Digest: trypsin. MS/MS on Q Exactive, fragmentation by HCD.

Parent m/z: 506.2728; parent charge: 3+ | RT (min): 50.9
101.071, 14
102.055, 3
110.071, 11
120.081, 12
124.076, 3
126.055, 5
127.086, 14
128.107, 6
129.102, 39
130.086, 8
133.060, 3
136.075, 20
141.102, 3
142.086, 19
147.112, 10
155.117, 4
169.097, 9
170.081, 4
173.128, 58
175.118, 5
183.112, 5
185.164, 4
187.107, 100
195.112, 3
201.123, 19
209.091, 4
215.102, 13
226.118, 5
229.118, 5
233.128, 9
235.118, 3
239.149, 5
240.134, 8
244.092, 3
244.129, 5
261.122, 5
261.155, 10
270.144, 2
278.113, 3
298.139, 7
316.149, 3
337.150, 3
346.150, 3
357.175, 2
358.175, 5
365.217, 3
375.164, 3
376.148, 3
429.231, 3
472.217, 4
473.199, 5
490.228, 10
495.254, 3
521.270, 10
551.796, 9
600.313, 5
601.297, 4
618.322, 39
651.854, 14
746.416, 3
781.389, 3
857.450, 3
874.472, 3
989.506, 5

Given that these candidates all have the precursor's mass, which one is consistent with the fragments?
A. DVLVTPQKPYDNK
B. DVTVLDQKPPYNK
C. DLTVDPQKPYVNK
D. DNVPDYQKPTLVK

DVTVLDQKPPYNK, choice B. Ion matches (b and y): 6 for A, 12 for B, 4 for C and 1 for D.

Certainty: almost certain, 99%
Assignments:
101.071: imm(Q)
129.102: y1-H2O
130.086: y1-NH3
136.075: imm(Y)
147.112: y1
173.128: internal VT-CO
183.112: internal VT-H2O
187.107: a2
195.112: internal PP
201.123: internal VT
215.102: b2
229.118: internal LD
233.128: internal PY-CO
244.092: internal DQ
244.129: y2-NH3
261.122: internal PY
261.155: y2
278.113: internal YN
298.139: b3-H2O
316.149: b3
357.175: internal LDQ
358.175: internal PPY
375.164: internal PYN
429.231: y7-NH3^2+
472.217: internal PPYN
495.254: y8^2+
521.270: y4
551.796: y9^2+
601.297: y5-NH3
618.322: y5
651.854: y11^2+
746.416: y6
857.450: y7-NH3
874.472: y7
989.506: y8